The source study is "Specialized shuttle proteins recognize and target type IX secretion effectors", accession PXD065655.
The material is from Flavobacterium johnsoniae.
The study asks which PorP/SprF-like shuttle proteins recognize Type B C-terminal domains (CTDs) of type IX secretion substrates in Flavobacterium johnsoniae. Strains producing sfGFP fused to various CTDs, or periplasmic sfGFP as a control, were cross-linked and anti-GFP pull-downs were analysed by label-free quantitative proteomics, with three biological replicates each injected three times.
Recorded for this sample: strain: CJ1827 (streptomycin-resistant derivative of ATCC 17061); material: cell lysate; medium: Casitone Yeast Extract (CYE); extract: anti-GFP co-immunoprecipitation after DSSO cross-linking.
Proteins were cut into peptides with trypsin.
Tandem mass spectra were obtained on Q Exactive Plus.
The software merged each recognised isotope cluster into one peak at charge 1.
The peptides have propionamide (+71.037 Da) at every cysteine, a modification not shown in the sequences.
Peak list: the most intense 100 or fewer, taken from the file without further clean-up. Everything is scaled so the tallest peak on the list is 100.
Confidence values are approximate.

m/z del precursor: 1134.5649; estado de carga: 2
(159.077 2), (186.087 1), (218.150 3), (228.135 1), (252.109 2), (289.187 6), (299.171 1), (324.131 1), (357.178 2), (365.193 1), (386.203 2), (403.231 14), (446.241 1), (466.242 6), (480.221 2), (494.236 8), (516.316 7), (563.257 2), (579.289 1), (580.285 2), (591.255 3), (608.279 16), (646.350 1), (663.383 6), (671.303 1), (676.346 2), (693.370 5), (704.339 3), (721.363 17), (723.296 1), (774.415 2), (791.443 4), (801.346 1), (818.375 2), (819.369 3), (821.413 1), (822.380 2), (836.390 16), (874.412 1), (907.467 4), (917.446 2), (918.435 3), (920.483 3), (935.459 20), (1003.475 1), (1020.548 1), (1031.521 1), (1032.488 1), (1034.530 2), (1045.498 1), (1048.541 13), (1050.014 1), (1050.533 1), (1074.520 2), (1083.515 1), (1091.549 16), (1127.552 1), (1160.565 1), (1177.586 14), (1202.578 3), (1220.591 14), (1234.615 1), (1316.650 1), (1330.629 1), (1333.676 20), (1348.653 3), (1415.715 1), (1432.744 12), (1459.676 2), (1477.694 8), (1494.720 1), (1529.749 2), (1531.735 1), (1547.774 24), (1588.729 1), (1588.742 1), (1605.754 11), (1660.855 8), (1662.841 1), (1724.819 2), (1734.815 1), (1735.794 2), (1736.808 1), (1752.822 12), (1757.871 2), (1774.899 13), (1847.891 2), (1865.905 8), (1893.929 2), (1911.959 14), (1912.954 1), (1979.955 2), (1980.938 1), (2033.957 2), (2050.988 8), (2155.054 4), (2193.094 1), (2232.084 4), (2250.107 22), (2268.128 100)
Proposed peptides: {"AFKNQEYSDHKEQFLVER": "very likely, 85%", "other": "long shot, 15%"}
Modified residues: none | Mass error: +8.0 ppm | Intensity explained: 35% | Bond coverage: 5 of 17 | Protein match: Predicted N-acetyltransferase YhbS (SAMN05444388_10612, A0A1M5PQY7) | Location: 23-40 | Observed mass: 2267.115 Da
Peak assignments: 403.231 (y3), 516.316 (y4), 663.383 (y5), 791.443 (y6), 920.483 (y7), 1348.653 (b11), 1477.694 (b12), 1605.754 (b13), 1752.822 (b14), 1865.905 (b15), 386.203 (y3-17), 646.350 (y5-17), 774.415 (y6-17), 1330.629 (b11-18), 1459.676 (b12-18), 1588.729 (b13-17), 1734.815 (b14-18), 1735.794 (b14-17), 1847.891 (b15-18), 1724.819 (a14), 2268.128 (parent), 1736.808 (b14-17+i)